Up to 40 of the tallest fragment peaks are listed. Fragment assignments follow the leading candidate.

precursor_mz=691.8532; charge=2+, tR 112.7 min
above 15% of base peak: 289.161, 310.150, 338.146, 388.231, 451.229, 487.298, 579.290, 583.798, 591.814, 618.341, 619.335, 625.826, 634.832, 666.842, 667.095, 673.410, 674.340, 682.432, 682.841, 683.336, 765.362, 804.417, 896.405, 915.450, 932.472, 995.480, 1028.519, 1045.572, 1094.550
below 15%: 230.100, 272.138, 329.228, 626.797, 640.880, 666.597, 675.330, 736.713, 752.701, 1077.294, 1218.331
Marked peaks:
parent-NH3++	683.336
b10++	625.826
y7	932.472
y6	804.417
b3	338.146
y8	1045.572
y9++	591.814
b5	579.290
y5	618.341
parent-H2O++	682.841
b4	451.229
b8	995.480
b6	765.362
y3	388.231
y4	487.298
b7	896.405
b9	1094.550
y7-NH3	915.450
a3	310.150
y8-NH3	1028.519
y2	289.161
y2-NH3	272.138
Suggested sequence: (ac)-SAHLQWMVVRN (prob. 99%)
PTMs: acetylation on the N-terminus
Elemental formula: C61H95N19O16S
Theoretical neutral mass: 1381.6925 Da
Precursor mass error: -0.5 ppm
Explained intensity: 75%
Bonds covered: 9 of 10
Taxon: Homo sapiens
Residues whose order the peaks leave open: S1-A2

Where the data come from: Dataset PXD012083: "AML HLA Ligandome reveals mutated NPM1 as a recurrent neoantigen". Sample species: Homo sapiens. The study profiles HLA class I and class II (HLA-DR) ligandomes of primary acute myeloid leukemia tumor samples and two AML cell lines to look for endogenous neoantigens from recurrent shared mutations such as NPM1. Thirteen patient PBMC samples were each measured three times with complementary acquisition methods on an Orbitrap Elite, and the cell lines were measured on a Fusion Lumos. Conditions of this sample: material: peripheral blood mononuclear cells; clinical group: acute myeloid leukemia; extract: HLA-bound peptides (immunoprecipitation). Protease digestion: not performed. Fragmented by CID.